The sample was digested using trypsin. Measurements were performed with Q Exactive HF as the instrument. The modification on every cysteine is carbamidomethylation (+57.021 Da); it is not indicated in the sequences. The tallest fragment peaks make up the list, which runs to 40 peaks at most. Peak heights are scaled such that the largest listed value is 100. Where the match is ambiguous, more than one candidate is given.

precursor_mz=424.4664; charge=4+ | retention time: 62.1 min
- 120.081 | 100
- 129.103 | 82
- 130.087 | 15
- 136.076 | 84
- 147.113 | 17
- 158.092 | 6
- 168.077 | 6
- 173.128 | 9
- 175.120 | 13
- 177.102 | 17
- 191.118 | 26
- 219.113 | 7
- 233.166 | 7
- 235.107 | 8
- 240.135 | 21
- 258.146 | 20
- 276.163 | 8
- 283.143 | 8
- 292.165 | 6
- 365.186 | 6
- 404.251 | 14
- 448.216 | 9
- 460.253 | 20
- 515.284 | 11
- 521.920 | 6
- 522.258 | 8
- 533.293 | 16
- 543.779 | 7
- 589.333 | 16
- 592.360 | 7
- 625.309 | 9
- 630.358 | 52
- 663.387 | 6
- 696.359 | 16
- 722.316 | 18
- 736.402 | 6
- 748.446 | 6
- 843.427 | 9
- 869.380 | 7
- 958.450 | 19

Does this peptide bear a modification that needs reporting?
Modifications to report: none.

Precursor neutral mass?
M = (m/z − 1.00728) × 4 = 1693.836 Da.

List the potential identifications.
IQGFYKDFYEKEK (99%)

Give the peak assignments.
- 120.08: imm. F
- 129.10: y1-18
- 130.09: y1-17
- 136.08: imm. Y
- 147.11: y1
- 258.15: y2-18
- 292.17: internal YK
- 404.25: y3
- 515.28: y4-18
- 533.29: y4
- 543.78: y8(2+)
- 625.31: y9(2+)
- 696.36: y5
- 843.43: y6
- 958.45: y7

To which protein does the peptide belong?
Thioredoxin-like fold domain-containing protein (HCBAA847_1187, A0AAI8MMU5), residues 88 to 100; it is shared, with other genes numbering 1.

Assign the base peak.
You are looking at imm. F at m/z 120.081, which corresponds to the immonium ion of phenylalanine.

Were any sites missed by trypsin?
n = 2; after K6 and K11.

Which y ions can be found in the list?
y1, y3, y4, y5, y6, y7, y8 and y9.